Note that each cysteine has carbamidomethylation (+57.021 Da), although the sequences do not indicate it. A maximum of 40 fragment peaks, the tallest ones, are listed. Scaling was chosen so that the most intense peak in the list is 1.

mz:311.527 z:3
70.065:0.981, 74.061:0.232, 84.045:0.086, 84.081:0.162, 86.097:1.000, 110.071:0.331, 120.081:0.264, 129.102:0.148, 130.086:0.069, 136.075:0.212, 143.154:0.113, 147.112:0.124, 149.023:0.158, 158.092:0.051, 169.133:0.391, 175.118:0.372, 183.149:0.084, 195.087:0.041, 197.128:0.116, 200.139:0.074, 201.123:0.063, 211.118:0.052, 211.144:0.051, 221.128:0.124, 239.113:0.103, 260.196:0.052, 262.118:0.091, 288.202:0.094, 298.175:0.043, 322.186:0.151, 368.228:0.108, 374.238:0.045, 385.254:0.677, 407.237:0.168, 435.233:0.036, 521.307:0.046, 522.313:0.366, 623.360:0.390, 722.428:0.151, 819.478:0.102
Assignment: LPVTHPIR
Confidence in the match: 99%
Modifications: none
Formula: C43H73N13O10
Bonds covered: 7 of 7
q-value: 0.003
Protein's organism: Schistosoma mansoni
Measured neutral mass: 931.559 Da
Interpreted peaks:
- immonium P, 70.065
- immonium T, 74.061
- immonium L/I, 86.097
- immonium H, 110.071
- y1-NH3, 158.092
- internal-PV-CO, 169.133
- y1, 175.118
- a2, 183.149
- internal-PV, 197.128
- internal-VT, 201.123
- internal-TH-CO, 211.118
- b2, 211.144
- internal-TH, 239.113
- y2, 288.202
- internal-PVT, 298.175
- y3-NH3, 368.228
- y3, 385.254
- internal-PVTH, 435.233
- y4, 522.313
- y5, 623.360
- y6, 722.428
- y7, 819.478

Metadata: The sample derives from Schistosoma mansoni. Sample details: material: male posterior third (back end); time: adult, 45 days after mouse infection; sex: male. Proteolysis was carried out with trypsin.